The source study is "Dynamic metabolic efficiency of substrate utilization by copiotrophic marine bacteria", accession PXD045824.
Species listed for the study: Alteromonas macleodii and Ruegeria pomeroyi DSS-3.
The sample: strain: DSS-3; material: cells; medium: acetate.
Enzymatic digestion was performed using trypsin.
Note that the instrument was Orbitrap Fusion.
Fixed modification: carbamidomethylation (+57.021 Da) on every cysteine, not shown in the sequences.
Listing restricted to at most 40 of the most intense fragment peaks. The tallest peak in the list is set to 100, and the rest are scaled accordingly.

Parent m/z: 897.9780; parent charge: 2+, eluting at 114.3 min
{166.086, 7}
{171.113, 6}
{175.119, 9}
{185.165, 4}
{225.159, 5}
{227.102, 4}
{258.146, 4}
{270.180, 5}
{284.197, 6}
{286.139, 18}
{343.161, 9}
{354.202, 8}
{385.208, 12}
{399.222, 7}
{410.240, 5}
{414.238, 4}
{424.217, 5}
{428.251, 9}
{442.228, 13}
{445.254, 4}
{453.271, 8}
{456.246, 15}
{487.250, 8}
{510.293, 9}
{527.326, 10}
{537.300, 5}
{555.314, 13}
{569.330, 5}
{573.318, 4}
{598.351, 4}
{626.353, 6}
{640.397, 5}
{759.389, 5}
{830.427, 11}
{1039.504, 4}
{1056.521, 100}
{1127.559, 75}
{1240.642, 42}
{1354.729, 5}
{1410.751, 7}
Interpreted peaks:
y9	1056.521
y10	1127.559
y11	1240.642
internal GLD	286.139
b6	555.314
b5	442.228
b4	385.208
y7	830.427
internal GLDG	343.161
y1	175.119
y13	1410.751
internal LDGL	399.222
internal GLI	284.197
internal GL	171.113
y6	759.389
b3	270.180
b5-H2O	424.217
b6-H2O	537.300
internal PE	227.102
y4	445.254
y9-NH3	1039.504
a5	414.238
Leading candidate: VGLDGLIAPEAWQAQAR
Posterior probability: 0.99
Modifications: none | Chemical formula: C80H127N23O24 | Monoisotopic mass: 1793.9424 Da | Precursor mass error: -0.5 ppm | From protein: TldD/PmbA family protein (SPO3077, Q5LNX6) | Residues: 203-219 | Measured neutral mass: 1793.941 Da